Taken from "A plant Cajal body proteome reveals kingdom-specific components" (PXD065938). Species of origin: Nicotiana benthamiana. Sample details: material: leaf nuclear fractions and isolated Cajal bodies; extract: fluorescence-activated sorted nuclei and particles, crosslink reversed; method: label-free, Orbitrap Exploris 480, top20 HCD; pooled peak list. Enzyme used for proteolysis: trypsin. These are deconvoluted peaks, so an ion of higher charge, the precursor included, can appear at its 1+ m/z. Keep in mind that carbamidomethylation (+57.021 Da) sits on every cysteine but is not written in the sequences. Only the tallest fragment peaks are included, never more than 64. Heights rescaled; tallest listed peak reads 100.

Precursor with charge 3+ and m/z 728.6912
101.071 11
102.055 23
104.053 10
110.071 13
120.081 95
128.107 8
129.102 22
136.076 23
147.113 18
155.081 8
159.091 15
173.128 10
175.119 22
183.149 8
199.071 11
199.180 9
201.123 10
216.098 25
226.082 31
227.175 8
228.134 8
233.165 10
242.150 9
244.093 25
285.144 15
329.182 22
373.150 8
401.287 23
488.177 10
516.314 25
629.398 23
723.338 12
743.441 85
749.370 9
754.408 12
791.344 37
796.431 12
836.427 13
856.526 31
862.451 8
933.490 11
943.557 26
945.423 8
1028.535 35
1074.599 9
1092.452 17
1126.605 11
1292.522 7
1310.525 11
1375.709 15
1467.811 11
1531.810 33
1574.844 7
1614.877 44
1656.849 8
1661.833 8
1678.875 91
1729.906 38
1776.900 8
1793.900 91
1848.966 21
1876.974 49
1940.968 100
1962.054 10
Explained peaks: {"y(1)": 175.119, "y(3)": 401.287, "y(4)": 516.314, "y(5)": 629.398, "y(6)": 743.441, "y(7)": 856.526, "y(8)": 943.557, "y(9)": 1074.599, "y(12)": 1375.709, "y(13)": 1531.810, "y(14)": 1678.875, "y(15)": 1793.900, "y(16)": 1940.968, "b(2)": 244.093, "y(13)-CH4SO": 1467.811, "y(14)-CH4SO": 1614.877, "y(15)-CH4SO": 1729.906, "y(16)-CH4SO": 1876.974, "b(2)-H2O": 226.082, "b(3)-H2O": 373.150, "b(4)-H2O": 488.177, "b(6)-H2O": 791.344, "b(8)-H2O": 945.423, "b(9)-H2O": 1092.452, "b(11)-H2O": 1310.525, "a(1)": 102.055, "a(2)": 216.098, "internal-PG": 155.081, "internal-SI-CO": 173.128, "internal-LL-CO": 199.180, "internal-SI": 201.123, "internal-LL": 227.175, "internal-IN": 228.134, "Imm-M": 104.053, "Imm-F": 120.081}
Rank 1: ENFDFRPGM[Oxidation]MSINLDLLR
Confidence in the match: 98%
Runners-up: nothing close
Calculated monoisotopic mass: 2183.0503 Da
Explained intensity: 74%
Precursor neutral mass: 2183.052 Da